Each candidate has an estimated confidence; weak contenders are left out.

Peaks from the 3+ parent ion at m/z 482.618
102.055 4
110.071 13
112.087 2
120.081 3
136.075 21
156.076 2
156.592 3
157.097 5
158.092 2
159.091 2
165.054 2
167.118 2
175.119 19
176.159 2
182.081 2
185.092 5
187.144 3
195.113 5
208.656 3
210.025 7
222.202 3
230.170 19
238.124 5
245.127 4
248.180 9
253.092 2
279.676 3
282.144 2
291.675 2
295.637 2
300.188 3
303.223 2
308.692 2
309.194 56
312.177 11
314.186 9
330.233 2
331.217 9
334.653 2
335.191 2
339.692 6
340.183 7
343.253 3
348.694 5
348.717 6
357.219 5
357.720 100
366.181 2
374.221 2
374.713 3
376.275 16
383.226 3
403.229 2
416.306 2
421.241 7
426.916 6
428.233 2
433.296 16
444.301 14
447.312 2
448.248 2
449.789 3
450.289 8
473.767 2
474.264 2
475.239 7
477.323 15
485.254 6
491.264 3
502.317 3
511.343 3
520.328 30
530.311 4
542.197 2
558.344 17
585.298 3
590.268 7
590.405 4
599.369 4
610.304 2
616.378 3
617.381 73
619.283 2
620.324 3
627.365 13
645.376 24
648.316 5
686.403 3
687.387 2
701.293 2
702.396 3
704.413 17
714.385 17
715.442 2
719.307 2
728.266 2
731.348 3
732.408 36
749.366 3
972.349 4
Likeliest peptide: [TMT6plex]-TLNSSPPSGK[TMT6plex] 0.99
Chemical formula: C57[13C]8H110N14[15N]2O20 | Bond coverage: 9 of 9 | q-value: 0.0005 | Source protein: Uncharacterized protein (DQK91_06725, A0A6P1ZM10) | Residues: 69-78 | Species: Oceanidesulfovibrio marinus | Observed mass: 1444.832 Da | Order not shown by the fragments: none
Labelled peaks:
376.28	y1
433.30	y2
520.33	y3
617.38	y4
309.19	y4(2+)
357.72	y5(2+)
331.22	b1
444.30	b2
558.34	b3
645.38	b4
732.41	b5
502.32	y3-18
599.37	y4-18
300.19	y4-18(2+)
348.72	y5-18(2+)
627.37	b4-18
303.22	a1
416.31	a2
704.41	a5
157.10	internal-SP-28
167.12	internal-PP-28
185.09	internal-SP
195.11	internal-PP
282.14	internal-SPP
230.17	tag ion

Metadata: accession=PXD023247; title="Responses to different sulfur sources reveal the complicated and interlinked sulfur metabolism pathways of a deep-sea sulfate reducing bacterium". This sample is of Oceanidesulfovibrio marinus origin. Sample conditions: run type: fraction series; strain: CS1; material: cells. The protein sample was treated with trypsin for digestion. Spectra from Q Exactive Plus, fragmentation method HCD.